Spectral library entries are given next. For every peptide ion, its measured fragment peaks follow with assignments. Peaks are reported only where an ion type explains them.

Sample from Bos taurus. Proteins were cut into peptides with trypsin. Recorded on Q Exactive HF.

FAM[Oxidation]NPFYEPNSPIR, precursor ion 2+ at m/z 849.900
    120.0809 [15] <immonium F>
    136.0747 [6] <immonium Y>
    175.1192 [9] <y1>
    191.1180 [6] <a2>
    219.1118 [9] <b2>
    366.1476 [21] <b3>
    385.2525 [8] <y3>
    452.1974 [10] <a4>
    463.1613 [8] <b4-NH3>
    472.2880 [9] <y4>
    480.1895 [11] <b4>
    537.2310 [6] <PFYE internal>
    560.2158 [12] <b5-NH3>
    610.3062 [8] <y10 2+>
    683.3834 [76] <y6>
    812.4271 [46] <y7>
    975.4883 [35] <y8>
    1122.5563 [20] <y9>
    1219.6099 [100] <y10>
    1333.6520 [21] <y11>
Match confidence: 0.99

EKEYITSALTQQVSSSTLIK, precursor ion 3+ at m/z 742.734
    187.1458 [8] <y3 2+>
    197.1291 [12] <IT-H2O internal>
    215.1391 [11] <IT internal>
    230.1135 [28] <TQ internal>
    240.1340 [15] <b2-H2O>
    257.1239 [9] <QQ internal>
    258.1431 [10] <b2>
    472.7737 [8] <y9-H2O 2+>
    532.2505 [9] <b4-H2O>
    536.8045 [9] <y10-H2O 2+>
    561.3598 [13] <y5>
    648.3914 [14] <y6>
    735.4247 [100] <y7>
    746.3710 [11] <b6-H2O>
    834.4929 [70] <y8>
    904.4377 [12] <b8-H2O>
    922.4498 [24] <b8>
    945.5267 [18] <y9-NH3>
    962.5613 [41] <y9>
    1035.5288 [21] <b9>
    1073.5824 [20] <y10-NH3>
    1090.5908 [20] <y10>
    1136.5822 [10] <b10>
    1174.6268 [23] <y11-NH3>
    1191.6499 [14] <y11>
Match confidence: 0.99